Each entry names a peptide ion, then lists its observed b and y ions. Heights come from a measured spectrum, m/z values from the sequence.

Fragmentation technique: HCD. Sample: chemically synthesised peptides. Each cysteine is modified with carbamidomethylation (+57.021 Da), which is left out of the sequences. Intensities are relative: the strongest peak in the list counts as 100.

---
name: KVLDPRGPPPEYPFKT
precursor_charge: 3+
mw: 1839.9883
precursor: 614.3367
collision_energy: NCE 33
peakList:
  120.066: 18  # y1
  228.171: 10  # b2
  248.160: 43  # y2
  277.171: 2  # b5^2
  341.255: 4  # b3
  355.221: 1  # b6^2
  395.229: 4  # y3
  432.259: 2  # b8^2
  441.224: 1  # y7^2
  456.282: 66  # b4
  480.785: 6  # b9^2
  489.750: 1  # y8^2
  492.282: 23  # y4
  529.311: 2  # b10^2
  553.334: 2  # b5
  593.833: 21  # b11^2
  644.838: 1  # y11^2
  655.345: 8  # y5
  675.364: 24  # b12^2
  693.364: 100  # y12^2
  723.891: 9  # b13^2
  797.425: 6  # b14^2
  807.420: 7  # y14^2
  856.954: 6  # y15^2
  881.440: 3  # y7
  978.493: 2  # y8
  1132.567: 2  # y10
  1186.658: 3  # b11

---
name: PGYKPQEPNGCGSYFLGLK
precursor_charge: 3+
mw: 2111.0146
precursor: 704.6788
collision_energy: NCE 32
peakList:
  147.113: 29  # y1
  155.081: 36  # b2
  317.218: 45  # y3
  318.145: 45  # b3
  430.302: 31  # y4
  446.240: 54  # b4
  506.248: 22  # b9^2
  577.371: 29  # y5
  656.821: 49  # y12^2
  740.434: 31  # y6
  800.394: 75  # b7
  827.466: 28  # y7
  833.898: 15  # y15^2
  884.488: 100  # y8
  1007.988: 29  # y18^2
  1011.489: 14  # b9
  1044.518: 24  # y9
  1101.540: 53  # y10
  1215.583: 29  # y11
  1312.635: 38  # y12

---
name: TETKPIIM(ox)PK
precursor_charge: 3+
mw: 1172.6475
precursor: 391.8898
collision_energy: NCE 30
peakList:
  147.113: 7  # y1
  196.104: 1  # y3^2
  231.098: 17  # b2
  244.166: 38  # y2
  252.646: 1  # y4^2
  279.150: 1  # b5^2
  309.188: 1  # y5^2
  332.145: 1  # b3
  357.715: 27  # y6^2
  391.201: 21  # y3
  421.762: 6  # y7^2
  504.285: 29  # y4
  536.807: 4  # y9^2
  557.293: 1  # b5
  617.369: 11  # y5
  670.377: 1  # b6
  714.422: 100  # y6
  842.517: 3  # y7

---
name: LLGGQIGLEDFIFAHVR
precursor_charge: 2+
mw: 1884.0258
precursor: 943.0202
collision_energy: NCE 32
peakList:
  175.119: 27  # y1
  227.175: 19  # b2
  274.187: 8  # y2
  284.197: 10  # b3
  341.218: 18  # b4
  411.246: 13  # y3
  469.277: 31  # b5
  482.283: 13  # y4
  582.361: 5  # b6
  629.352: 25  # y5
  639.382: 6  # b7
  708.885: 5  # y12^2
  742.436: 12  # y6
  829.936: 8  # y15^2
  886.478: 7  # y16^2
  889.504: 29  # y7
  1004.531: 25  # y8
  1133.574: 37  # y9
  1246.658: 16  # y10
  1303.679: 100  # y11
  1416.763: 32  # y12
  1658.865: 12  # y15

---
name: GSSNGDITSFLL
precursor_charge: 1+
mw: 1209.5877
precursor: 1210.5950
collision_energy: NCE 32
peakList:
  145.061: 6  # b2
  245.186: 24  # y2
  346.136: 33  # b4
  403.157: 40  # b5
  518.184: 100  # b6
  631.268: 89  # b7
  732.316: 42  # b8
  819.348: 29  # b9
  966.416: 28  # b10
  1079.500: 16  # b11

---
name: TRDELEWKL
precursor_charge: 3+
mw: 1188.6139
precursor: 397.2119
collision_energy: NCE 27
peakList:
  132.102: 4  # y1
  251.616: 5  # b4^2
  258.156: 4  # b2
  260.197: 24  # y2
  373.183: 14  # b3
  446.276: 20  # y3
  502.226: 100  # b4
  575.319: 16  # y4
  615.310: 27  # b5
  688.403: 2  # y5
  744.352: 4  # b6
  930.432: 1  # b7

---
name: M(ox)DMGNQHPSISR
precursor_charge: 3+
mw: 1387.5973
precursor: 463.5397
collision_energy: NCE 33
peakList:
  175.119: 6  # y1
  262.151: 5  # y2
  263.070: 12  # b2
  280.164: 23  # y5^2
  348.693: 8  # y6^2
  375.235: 5  # y3
  394.110: 4  # b3
  412.722: 1  # y7^2
  451.132: 1  # b4
  462.267: 15  # y4
  469.744: 4  # y8^2
  498.254: 27  # y9^2
  559.320: 100  # y5
  563.775: 11  # y10^2
  565.174: 1  # b5
  621.288: 6  # y11^2
  693.233: 3  # b6
  696.379: 13  # y6
  824.437: 2  # y7
  938.480: 1  # y8
  995.502: 2  # y9

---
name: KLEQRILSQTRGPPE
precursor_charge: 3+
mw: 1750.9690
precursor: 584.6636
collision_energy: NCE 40
peakList:
  148.060: 38  # y1
  242.186: 4  # b2
  245.113: 23  # y2
  328.198: 5  # b5^2
  342.166: 25  # y3
  384.740: 2  # b6^2
  399.187: 5  # y4
  555.289: 5  # y5
  627.352: 9  # y11^2
  655.389: 2  # b5
  656.336: 11  # y6
  691.381: 52  # y12^2
  705.912: 4  # b12^2
  755.902: 68  # y13^2
  784.395: 7  # y7
  812.444: 100  # y14^2
  871.427: 24  # y8
  984.511: 15  # y9
  1097.595: 8  # y10

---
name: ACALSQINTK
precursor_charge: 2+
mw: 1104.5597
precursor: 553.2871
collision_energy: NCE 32
peakList:
  147.113: 5  # y1
  232.075: 75  # b2
  248.160: 8  # y2
  303.112: 60  # b3
  345.693: 1  # y6^2
  362.203: 25  # y3
  416.196: 4  # b4
  475.287: 17  # y4
  503.228: 1  # b5
  517.769: 11  # y9^2
  603.346: 11  # y5
  631.287: 1  # b6
  690.378: 78  # y6
  744.371: 1  # b7
  803.462: 58  # y7
  874.499: 100  # y8
  1034.530: 1  # y9

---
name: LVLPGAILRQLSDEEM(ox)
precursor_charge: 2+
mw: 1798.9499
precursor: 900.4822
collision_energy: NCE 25
peakList:
  166.053: 13  # y1
  213.160: 34  # b2
  295.096: 8  # y2
  326.244: 13  # b3
  423.297: 1  # b4
  424.138: 3  # y3
  480.318: 1  # b5
  539.165: 4  # y4
  551.355: 4  # b6
  626.197: 11  # y5
  664.439: 4  # b7
  737.864: 100  # y13^2
  739.281: 2  # y6
  753.438: 2  # b14^2
  777.523: 2  # b8
  794.406: 36  # y14^2
  817.959: 6  # b15^2
  867.340: 3  # y7
  933.624: 3  # b9
  1023.441: 6  # y8
  1061.683: 2  # b10
  1136.525: 6  # y9
  1174.767: 11  # b11
  1249.609: 4  # y10
  1261.799: 3  # b12
  1320.646: 1  # y11
  1376.826: 3  # b13
  1474.721: 21  # y13
  1505.869: 4  # b14
  1587.805: 2  # y14
  1634.911: 2  # b15

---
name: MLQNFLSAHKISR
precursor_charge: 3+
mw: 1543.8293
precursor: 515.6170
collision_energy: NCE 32
peakList:
  175.119: 9  # y1
  245.132: 20  # b2
  252.169: 1  # y4^2
  262.151: 10  # y2
  320.698: 11  # y5^2
  356.217: 3  # y6^2
  375.235: 14  # y3
  399.733: 22  # y7^2
  456.275: 24  # y8^2
  503.330: 20  # y4
  529.809: 22  # y9^2
  586.830: 51  # y10^2
  640.389: 21  # y5
  642.350: 100  # b11^2
  650.860: 41  # y11^2
  707.402: 24  # y12^2
  711.426: 16  # y6
  798.458: 47  # y7
  911.542: 19  # y8
  1058.611: 10  # y9
  1172.653: 6  # y10

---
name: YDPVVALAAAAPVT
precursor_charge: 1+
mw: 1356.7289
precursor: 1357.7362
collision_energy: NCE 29
peakList:
  219.134: 1  # y2
  279.098: 2  # b2
  316.187: 18  # y3
  376.150: 4  # b3
  387.224: 5  # y4
  475.219: 13  # b4
  574.287: 28  # b5
  645.324: 59  # b6
  758.408: 59  # b7
  829.445: 85  # b8
  900.483: 100  # b9
  971.520: 80  # b10
  1042.557: 25  # b11